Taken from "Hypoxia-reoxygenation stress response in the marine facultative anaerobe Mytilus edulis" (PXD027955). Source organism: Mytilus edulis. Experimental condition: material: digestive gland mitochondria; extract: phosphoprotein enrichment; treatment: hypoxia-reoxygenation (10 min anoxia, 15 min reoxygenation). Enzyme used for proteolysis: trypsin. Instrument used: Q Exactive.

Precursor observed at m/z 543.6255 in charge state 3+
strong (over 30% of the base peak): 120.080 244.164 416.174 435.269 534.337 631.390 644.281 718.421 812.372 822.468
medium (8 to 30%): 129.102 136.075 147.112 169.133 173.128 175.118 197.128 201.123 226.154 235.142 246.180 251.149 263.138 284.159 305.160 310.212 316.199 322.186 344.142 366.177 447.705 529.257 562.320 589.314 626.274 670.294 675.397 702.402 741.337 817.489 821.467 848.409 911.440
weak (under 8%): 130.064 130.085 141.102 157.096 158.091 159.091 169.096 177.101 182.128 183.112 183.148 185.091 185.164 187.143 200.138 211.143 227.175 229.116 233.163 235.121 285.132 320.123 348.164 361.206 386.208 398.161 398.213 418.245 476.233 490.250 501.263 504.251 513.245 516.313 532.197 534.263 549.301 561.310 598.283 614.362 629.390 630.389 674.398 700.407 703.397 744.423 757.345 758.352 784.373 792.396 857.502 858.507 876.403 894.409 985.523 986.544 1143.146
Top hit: MFHLDPAVSPVLFR (99%)
PTMs: none
Molecular formula: C77H117N19O18S
Calculated monoisotopic mass: 1627.8545 Da
Measured neutral mass: 1627.855 Da
Residues whose order the peaks leave open: M1-H3
Assignments: 631.390 y5 | 718.421 y6 | 644.281 b5 | 120.080 imm(F) | 534.337 y4 | 812.372 b7 | 435.269 y3 | 416.174 b3 | 316.199 y5^2 | 175.118 y1 | 366.177 int HLD | 169.133 int PV-CO | 817.489 y7 | 529.257 b4 | 197.128 int PV | 322.186 y2 | 626.274 b5-H2O | 741.337 b6 | 305.160 y2-NH3 | 251.149 int HL | 911.440 b8 | 284.159 int VSP | 310.212 int PVL | 285.132 int FH | 398.161 b3-H2O | 513.245 int FHLD | 157.096 int SP-CO | 158.091 y1-NH3 | 784.373 a7 | 185.091 int SP | 614.362 y5-NH3 | 501.263 a4 | 141.102 int PA-CO | 418.245 y3-NH3 | 169.096 int PA | 229.116 int LD | 700.407 y6-H2O
Probable second peptide in the scan: TVSGVNGPLVILDDVK/3 at m/z 542.64, with 147.112 y1 | 201.123 b2 | 246.180 y2 | 361.206 y3 | 476.233 y4 | 589.314 y5 | 702.402 y6